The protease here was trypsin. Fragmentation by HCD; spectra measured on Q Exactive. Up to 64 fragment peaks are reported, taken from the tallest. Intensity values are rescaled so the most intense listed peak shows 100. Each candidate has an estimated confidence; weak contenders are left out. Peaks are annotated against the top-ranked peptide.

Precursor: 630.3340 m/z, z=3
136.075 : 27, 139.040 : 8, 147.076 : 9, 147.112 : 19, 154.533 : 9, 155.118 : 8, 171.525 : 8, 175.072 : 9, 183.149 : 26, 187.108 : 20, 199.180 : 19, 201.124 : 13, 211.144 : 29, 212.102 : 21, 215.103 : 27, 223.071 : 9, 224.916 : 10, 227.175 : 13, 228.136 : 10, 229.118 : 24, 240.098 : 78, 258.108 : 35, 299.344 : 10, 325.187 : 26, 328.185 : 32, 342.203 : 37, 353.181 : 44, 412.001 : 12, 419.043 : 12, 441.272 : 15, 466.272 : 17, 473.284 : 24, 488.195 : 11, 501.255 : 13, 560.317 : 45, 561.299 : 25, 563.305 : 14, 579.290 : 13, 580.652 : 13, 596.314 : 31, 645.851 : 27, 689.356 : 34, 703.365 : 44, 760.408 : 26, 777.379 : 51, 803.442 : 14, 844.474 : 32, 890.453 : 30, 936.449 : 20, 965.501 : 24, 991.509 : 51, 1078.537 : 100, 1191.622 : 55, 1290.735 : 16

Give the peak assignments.
y1 +K 147.11
y4 +REE 561.30
y6 +TD 777.38
y7 +L 890.45
y8 +T 991.51
y9 +S 1078.54
y10 +L 1191.62
y10++ 596.31
y11++ +V 645.85
y12++ +D 703.37
b2 +EQ 258.11
b2-H2O 240.10
b3-H2O 353.18
b4-H2O 466.27
int DV-CO 187.11
int LI-CO 199.18
int LS 201.12
int DV 215.10
int LI 227.18
int ID 229.12
int IDV 328.19
int LID 342.20
int LIDV 441.27

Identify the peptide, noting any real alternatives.
EQLIDVLSTLTDREEK (confidence 99%)

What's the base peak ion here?
The m/z 1078.537 peak is y9, meaning the last 9 residues (STLTDREEK), charge 1+.